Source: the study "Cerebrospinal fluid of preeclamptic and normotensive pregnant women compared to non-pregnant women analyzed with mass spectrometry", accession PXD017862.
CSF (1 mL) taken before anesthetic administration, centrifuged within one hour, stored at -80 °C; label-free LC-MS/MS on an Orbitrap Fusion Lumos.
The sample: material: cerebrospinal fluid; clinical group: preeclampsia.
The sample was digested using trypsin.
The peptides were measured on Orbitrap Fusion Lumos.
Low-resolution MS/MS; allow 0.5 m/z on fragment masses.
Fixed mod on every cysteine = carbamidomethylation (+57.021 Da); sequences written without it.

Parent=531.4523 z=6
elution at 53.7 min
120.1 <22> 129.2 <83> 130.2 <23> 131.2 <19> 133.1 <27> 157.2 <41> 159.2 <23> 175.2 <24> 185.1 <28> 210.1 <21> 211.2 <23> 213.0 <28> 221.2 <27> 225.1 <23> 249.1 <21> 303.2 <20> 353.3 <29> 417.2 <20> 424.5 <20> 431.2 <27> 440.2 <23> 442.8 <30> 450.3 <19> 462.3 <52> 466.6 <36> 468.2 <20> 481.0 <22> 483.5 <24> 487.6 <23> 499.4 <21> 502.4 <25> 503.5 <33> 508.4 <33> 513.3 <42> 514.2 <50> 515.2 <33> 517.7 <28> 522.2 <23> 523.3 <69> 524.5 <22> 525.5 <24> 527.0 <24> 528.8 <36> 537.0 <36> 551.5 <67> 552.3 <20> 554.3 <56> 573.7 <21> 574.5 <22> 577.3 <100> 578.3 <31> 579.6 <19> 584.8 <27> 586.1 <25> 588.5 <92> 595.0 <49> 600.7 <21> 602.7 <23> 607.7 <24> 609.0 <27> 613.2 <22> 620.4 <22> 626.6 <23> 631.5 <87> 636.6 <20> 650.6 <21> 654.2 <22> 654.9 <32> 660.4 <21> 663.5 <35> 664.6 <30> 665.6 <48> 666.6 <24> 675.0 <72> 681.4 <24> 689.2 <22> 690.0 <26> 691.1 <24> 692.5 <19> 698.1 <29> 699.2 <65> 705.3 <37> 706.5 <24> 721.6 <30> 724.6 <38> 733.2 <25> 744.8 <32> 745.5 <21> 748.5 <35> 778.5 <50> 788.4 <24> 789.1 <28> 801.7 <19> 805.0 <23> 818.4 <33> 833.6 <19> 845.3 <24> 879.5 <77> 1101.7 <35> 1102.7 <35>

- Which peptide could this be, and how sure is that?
  1. SCGLHQLLRGPEVQLVAHSPWLKDSLSR: almost certain

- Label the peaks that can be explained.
  m/z 175.2: y1 +R
m/z 462.3: y4 +SLS
m/z 577.3: y5 +D
m/z 705.3: y6 +K
m/z 353.3: y6++
m/z 818.4: y7 +L
m/z 1101.7: y9 +PW
m/z 551.5: y9++
m/z 595.0: y10++ +S
m/z 663.5: y11++ +H
m/z 748.5: y13++ +VA
m/z 805.0: y14++ +L
m/z 675.0: b12++
m/z 724.6: b13++ +V
m/z 788.4: b14++ +Q
m/z 845.3: b15++ +L
m/z 157.2: y1-H2O
m/z 528.8: parent-H2O^6
m/z 159.2: imm(W)
m/z 578.3: y5 isotope